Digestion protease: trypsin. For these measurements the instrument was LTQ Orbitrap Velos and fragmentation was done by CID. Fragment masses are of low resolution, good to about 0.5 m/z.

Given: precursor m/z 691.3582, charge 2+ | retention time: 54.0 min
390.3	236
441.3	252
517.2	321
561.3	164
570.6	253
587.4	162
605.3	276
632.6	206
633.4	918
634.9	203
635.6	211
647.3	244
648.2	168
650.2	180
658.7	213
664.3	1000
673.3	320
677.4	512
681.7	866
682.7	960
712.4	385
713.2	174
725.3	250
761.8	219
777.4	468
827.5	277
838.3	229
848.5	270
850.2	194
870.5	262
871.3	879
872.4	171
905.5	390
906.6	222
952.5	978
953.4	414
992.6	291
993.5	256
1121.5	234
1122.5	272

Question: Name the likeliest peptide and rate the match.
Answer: LFESGAIFQQNK (0.99)

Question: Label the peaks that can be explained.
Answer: b3 390.3, y4 517.2, y10^2 561.3, b6 605.3, y11^2 634.9, y5-NH3 647.3, y5 664.3, p-H2O^2 682.7, y6 777.4, y7 848.5, y8 905.5, y8 isotope 906.6, y9 992.6, b9 993.5, y10 or b10 1121.5